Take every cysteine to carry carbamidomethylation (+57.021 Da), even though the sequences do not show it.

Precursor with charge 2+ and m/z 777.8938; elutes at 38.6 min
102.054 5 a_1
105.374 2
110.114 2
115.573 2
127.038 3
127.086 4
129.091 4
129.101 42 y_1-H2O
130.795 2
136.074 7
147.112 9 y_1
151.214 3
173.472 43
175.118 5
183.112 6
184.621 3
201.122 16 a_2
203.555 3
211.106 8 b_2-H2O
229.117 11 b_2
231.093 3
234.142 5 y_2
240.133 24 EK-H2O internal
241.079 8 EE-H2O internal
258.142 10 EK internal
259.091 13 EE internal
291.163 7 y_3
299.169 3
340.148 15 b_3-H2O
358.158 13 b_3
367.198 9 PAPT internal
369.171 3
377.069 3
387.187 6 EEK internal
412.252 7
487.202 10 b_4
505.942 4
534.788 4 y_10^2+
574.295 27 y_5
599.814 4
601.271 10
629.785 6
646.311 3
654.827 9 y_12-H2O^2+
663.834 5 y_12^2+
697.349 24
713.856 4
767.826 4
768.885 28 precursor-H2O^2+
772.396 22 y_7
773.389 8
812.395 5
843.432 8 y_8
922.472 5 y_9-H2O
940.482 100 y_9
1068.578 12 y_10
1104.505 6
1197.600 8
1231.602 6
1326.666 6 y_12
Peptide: EVEEKPAPTPWGSK
Confidence: 0.99
Mods: none
Formula: C70H107N17O23
Monoisotopic mass: 1553.7726 Da
Precursor error: +0.3 ppm
Observed mass: 1553.773 Da
Order taken from the database: E1-V2, P8-T9, P10-W11

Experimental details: The sample was taken from Labeo rohita. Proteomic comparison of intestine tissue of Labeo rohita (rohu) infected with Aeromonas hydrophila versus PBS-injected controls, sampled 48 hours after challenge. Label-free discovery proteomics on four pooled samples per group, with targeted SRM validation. Recorded for this sample: material: intestine tissue; treatment: vehicle (PBS injection); time: 48 hours post infection. enzyme=trypsin. The measurements used Orbitrap Fusion as the mass spectrometer and HCD for fragmentation.